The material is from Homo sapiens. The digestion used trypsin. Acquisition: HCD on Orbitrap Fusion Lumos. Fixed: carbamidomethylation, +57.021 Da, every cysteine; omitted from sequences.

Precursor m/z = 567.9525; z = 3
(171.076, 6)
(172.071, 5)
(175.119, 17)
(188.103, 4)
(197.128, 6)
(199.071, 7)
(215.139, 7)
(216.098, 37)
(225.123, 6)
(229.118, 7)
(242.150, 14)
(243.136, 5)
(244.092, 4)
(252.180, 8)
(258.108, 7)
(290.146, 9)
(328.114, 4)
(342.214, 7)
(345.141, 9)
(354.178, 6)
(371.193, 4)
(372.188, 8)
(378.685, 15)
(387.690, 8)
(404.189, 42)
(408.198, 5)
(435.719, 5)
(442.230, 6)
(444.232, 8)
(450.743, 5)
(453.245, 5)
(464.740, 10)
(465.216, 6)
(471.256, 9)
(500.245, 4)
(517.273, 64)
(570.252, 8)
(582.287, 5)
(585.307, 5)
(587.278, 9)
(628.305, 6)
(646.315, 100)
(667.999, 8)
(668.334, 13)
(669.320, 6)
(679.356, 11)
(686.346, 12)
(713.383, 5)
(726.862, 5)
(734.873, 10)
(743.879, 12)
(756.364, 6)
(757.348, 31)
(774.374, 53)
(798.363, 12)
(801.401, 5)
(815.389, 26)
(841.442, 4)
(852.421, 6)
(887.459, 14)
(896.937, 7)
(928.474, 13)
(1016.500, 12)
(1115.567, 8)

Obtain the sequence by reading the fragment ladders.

Since the precursor at m/z 567.9525 has charge 3+, its neutral mass is 1700.836 Da.

y ions, from the C-terminus, starting at water plus a proton (19.018):
y1 175.119: +156.101 = R
y2 290.146: +115.027 = D
y3 404.189: +114.043 = N
y4 517.273: +113.084 = L/I
y5 646.315: +129.042 = E
y6 774.374: +128.059 = Q
y7 887.459: +113.085 = L/I
y8 1016.500: +129.041 = E
y9 1115.567: +99.067 = V
Gap between the last y ion and the whole peptide (MH+): 586.28 = a gap, not read here

b ions read from the N-terminal end; the starting point is a proton (1.007):
b2 216.098: +215.091 = a gap that could be N + T, or Q + S
b3 345.141: +129.043 = E
b? 587.278: +242.137 = a gap that could be E + L/I, or K + N
b? 686.346: +99.068 = V
b? 815.389: +129.043 = E
b? 928.474: +113.085 = L/I

Putting the steps together: {215.091}E{242.137}VELQELNDR. This is not a full sequence. Read L as L or I.

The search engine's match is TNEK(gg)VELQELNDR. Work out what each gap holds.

TN weighs 215.091, for the gap of 215.091.
K(gg) weighs 242.138, for the gap of 242.137.
Peptide mass: 1700.833 Da (calculated).

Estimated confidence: confident, 99%
Peak annotations: 175.119 = y1+ | 188.103 = a2+ | 199.071 = b2-NH3+ | 216.098 = b2+ | 229.118 = internal VE | 242.150 = internal LQ | 244.092 = internal NE | 258.108 = internal QE | 290.146 = y2+ | 328.114 = b3-NH3+ | 342.214 = internal K(gg)V | 345.141 = b3+ | 354.178 = internal EK(gg)-H2O | 371.193 = internal ELQ | 372.188 = internal EK(gg) | 378.685 = y6-H2O++ | 387.690 = y6++ | 404.189 = y3+ | 408.198 = b6++ | 435.719 = y7-NH3++ | 444.232 = y7++ | 453.245 = internal EK(gg)V-H2O | 464.740 = b7++ | 471.256 = internal EK(gg)V | 500.245 = y4-NH3+ | 517.273 = y4+ | 570.252 = b4-NH3+ | 587.278 = b4+ | 628.305 = y5-H2O+ | 646.315 = y5+ | 668.334 = b5-H2O+ | 669.320 = b5-NH3+ | 679.356 = y10++ | 686.346 = b5+ | 734.873 = y11-H2O++ | 743.879 = y11++ | 756.364 = y6-H2O+ | 757.348 = y6-NH3+ | 774.374 = y6+ | 798.363 = b6-NH3+ | 815.389 = b6+ | 887.459 = y7+ | 928.474 = b7+ | 1016.500 = y8+ | 1115.567 = y9+